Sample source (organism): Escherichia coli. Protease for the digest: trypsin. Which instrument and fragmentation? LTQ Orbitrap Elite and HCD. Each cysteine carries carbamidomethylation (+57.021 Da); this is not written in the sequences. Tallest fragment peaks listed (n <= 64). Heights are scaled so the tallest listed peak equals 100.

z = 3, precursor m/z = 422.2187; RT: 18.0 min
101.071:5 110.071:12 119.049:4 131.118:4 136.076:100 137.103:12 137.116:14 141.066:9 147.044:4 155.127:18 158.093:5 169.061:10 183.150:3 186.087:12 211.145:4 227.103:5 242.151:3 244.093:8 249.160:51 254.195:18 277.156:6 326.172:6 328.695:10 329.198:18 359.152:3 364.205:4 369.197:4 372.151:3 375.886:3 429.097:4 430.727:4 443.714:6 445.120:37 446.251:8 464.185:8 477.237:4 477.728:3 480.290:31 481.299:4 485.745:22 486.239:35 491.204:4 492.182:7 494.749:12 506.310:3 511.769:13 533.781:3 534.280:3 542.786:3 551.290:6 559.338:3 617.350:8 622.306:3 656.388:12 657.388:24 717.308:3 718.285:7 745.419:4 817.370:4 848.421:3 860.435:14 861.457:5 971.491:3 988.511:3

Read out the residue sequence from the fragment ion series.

With m/z 422.2187 and charge 3+, the precursor has a neutral mass of 1263.634 Da.

From a start of water plus a proton (19.018), the y ions read from the C-terminal end:
y1 155.127: +136.109 = K(+8.01)
y2 254.195: +99.068 = V
y4 480.290: +226.095 = a gap (could be E + P, in either order)
y5 617.350: +137.060 = H
y6 745.419: +128.069 = Q
y7 860.435: +115.016 = D
y8 988.511: +128.076 = Q
Between the last y ion and the whole peptide (MH+): 276.13 = a gap (could be E + F, or L/I + Y, in either order)

Combined: <gap 276.13>QDQH<gap 226.095>VK(+8). These steps give only the mass of each gap.

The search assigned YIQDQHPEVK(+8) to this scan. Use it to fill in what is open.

YI accounts for the 276.13 gap (calc. 276.147).
PE accounts for the 226.095 gap (calc. 226.095).
Peptide mass: 1263.634 Da (calculated).

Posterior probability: 0.99
Annotated peaks: 101.071 immonium Q, 110.071 immonium H, 136.076 immonium Y, 137.116 y1-H2O, 155.127 y1, 227.103 internal-PE, 242.151 internal-IQ, 244.093 internal-QD, 249.160 a2, 254.195 y2, 277.156 b2, 326.172 internal-PEV, 364.205 y6-H2O++, 372.151 internal-QDQ, 430.727 y7++, 480.290 y4, 485.745 y8-H2O++, 486.239 y8-NH3++, 494.749 y8++, 542.786 y9-NH3++, 551.290 y9++, 617.350 y5, 745.419 y6, 860.435 y7, 988.511 y8